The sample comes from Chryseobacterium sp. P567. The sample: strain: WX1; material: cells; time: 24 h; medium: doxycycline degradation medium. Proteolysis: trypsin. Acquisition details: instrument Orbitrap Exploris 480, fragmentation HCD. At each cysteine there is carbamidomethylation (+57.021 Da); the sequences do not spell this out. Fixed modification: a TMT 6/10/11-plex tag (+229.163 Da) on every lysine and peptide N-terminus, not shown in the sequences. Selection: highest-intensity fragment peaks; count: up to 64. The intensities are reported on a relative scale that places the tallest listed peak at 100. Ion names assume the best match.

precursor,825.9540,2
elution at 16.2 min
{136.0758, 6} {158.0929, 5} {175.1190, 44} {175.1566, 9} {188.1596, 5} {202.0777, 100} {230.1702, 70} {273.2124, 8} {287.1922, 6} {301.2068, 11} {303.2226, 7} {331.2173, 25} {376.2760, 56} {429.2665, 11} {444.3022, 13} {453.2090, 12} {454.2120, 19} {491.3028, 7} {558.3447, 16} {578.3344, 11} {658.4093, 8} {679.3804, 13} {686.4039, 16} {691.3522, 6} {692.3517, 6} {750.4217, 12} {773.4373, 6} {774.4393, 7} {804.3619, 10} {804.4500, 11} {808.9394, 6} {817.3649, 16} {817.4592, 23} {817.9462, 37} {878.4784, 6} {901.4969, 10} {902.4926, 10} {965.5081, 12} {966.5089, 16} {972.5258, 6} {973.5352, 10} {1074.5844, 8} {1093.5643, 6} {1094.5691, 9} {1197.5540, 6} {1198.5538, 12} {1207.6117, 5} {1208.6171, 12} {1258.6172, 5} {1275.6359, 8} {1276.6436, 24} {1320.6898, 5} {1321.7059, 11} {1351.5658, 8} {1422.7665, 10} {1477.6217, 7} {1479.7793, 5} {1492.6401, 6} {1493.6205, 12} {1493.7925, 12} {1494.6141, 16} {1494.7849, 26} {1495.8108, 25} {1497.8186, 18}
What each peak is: whole tag at 230.17, a1 at 303.22, b1 at 331.22, y1 at 376.28, b2 at 444.30, y2 at 491.30, b3 at 558.34, y3 at 578.33, a4 at 658.41, y4 at 679.38, b4 at 686.40, y5 at 750.42, b5 at 773.44, y6 at 878.48, b6 at 901.50, b6 13C at 902.49, y7 at 965.51, b7 at 972.53, y8 at 1093.56, y9 at 1207.61, b10-NH3 at 1258.62, b10 at 1275.64, y10 at 1320.69
Proposed peptide: TLNQSQATSDK - 99%
Mods: only the fixed ones
Formula: C63[13C]8H121N17[15N]2O25
Calculated mass: 1649.8990 Da
Bond coverage: 10 of 10
Protein: Efflux RND transporter periplasmic adaptor subunit (EG352_07700, A0AAD0YUR8)
Measured neutral mass: 1649.893 Da
Stretches of unproven order: none